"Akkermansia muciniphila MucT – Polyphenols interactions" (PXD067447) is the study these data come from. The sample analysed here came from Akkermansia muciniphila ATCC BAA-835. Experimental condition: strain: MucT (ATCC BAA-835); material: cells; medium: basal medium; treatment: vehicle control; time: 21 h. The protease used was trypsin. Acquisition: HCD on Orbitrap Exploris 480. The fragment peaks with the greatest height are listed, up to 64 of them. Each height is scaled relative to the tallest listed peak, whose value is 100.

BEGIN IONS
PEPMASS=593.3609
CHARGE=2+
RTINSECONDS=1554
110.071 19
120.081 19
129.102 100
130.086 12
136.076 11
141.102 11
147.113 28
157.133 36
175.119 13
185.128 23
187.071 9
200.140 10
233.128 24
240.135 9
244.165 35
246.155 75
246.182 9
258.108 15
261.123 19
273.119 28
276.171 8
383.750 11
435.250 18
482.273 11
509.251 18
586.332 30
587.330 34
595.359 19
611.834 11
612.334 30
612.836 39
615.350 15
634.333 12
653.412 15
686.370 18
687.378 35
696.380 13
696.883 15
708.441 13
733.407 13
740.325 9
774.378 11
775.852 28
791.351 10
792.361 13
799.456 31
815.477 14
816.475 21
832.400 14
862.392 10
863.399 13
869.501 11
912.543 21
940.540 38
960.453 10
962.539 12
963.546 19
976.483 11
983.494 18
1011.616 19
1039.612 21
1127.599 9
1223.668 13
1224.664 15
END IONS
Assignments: 147.11 y(1), 246.18 y(2), 653.41 b(6), 383.75 b(7)(2+), 869.50 b(8), 435.25 b(8)(2+), 940.54 b(9), 1039.61 b(10), 129.10 y(1)-H2O, 130.09 y(1)-NH3, 912.54 a(9), 1011.62 a(10)
Candidate: LRGVLNICAVK
Confidence in the match: good, 90%
PTMs: none
Formula: C52H96N16O13S
Calculated monoisotopic mass: 1184.7063 Da
Cleavages seen: 5 of 10
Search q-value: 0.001
Protein: Chaperonin GroEL (groEL, B2UKV8)
Position in protein: 266-276
Residues whose order the peaks leave open: L1-N6
Likely also present: IAGEVKDFDPAPYFKTPKDAR/4 at m/z 592.06, with 175.12 y(1), 185.13 b(2), 246.16 y(2), 586.33 y(5), 687.38 y(6), 815.48 y(7), 962.54 y(8)